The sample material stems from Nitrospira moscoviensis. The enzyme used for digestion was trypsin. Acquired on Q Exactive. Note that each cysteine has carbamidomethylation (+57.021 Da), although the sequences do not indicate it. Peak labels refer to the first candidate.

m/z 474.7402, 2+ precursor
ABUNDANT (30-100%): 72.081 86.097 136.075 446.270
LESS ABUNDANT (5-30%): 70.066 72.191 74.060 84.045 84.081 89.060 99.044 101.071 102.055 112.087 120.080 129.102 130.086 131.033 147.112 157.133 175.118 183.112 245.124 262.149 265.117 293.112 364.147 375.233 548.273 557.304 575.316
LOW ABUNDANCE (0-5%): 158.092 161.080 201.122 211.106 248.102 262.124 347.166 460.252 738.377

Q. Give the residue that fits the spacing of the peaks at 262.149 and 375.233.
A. The gap comes to 113.084. The residue that fits is leucine or isoleucine (L/I), residue mass 113.084.

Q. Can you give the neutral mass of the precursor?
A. M = (m/z − 1.00728) × 2 = 947.466 Da.

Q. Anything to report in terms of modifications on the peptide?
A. Yes, modified as follows: cyclisation to pyroglutamate on the N-terminus.

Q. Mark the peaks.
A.
imm V: 72.081
a1: 84.045
imm L/I: 86.097
imm Q: 101.071
imm E: 102.055
imm R-17: 112.087
imm Y: 136.075
y1-17: 158.092
y1: 175.118
a2: 183.112
internal IS: 201.122
b2: 211.106
y2-17: 245.124
y2: 262.149
internal YE-28: 265.117
internal YE: 293.112
internal YEA: 364.147
y3: 375.233
y4: 446.270
y5-18: 557.304
y5: 575.316
y6: 738.377

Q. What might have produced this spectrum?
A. (-17.03)-QVYEAISR
Posterior probability: 99%